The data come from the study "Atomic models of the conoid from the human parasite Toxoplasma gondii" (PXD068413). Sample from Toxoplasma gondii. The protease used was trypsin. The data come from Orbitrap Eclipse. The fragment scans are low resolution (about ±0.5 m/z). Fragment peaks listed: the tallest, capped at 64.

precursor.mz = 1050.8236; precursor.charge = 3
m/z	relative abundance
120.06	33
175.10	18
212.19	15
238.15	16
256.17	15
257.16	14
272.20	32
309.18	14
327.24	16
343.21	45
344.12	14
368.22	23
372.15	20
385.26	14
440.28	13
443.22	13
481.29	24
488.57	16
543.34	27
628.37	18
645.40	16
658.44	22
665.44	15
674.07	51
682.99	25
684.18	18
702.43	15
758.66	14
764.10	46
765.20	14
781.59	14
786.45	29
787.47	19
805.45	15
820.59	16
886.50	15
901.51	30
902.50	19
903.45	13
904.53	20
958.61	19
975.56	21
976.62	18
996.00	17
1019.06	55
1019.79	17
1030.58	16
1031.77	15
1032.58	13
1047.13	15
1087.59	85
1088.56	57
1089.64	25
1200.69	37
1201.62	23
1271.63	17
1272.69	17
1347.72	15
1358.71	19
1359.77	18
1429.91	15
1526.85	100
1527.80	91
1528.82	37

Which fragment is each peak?
1526.85,y15
1527.80,y15 13C
1087.59,y10
764.10,y15(2+)
343.21,y3
1200.69,y11
120.06,Imm-F
272.20,y2
901.51,y8
786.45,y7
543.34,y5
481.29,b4-NH3
1201.62,y11 13C
368.22,b3-NH3
658.44,y6
975.56,b8
904.53,b7
1358.71,y13
958.61,b8-NH3
902.50,y8 13C
1359.77,y13 13C
628.37,b5-NH3
175.10,y1
1271.63,y12
645.40,b5
1030.58,y9
820.59,y16(2+)
805.45,b6
886.50,b7-H2O
1347.72,b11-NH3
385.26,b3

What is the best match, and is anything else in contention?
QQQLFC[+57.0215]VAC[+57.0215]QTFLPASALGEDQDAEAPR
Assignment confidence: 99%

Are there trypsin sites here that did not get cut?
None were missed.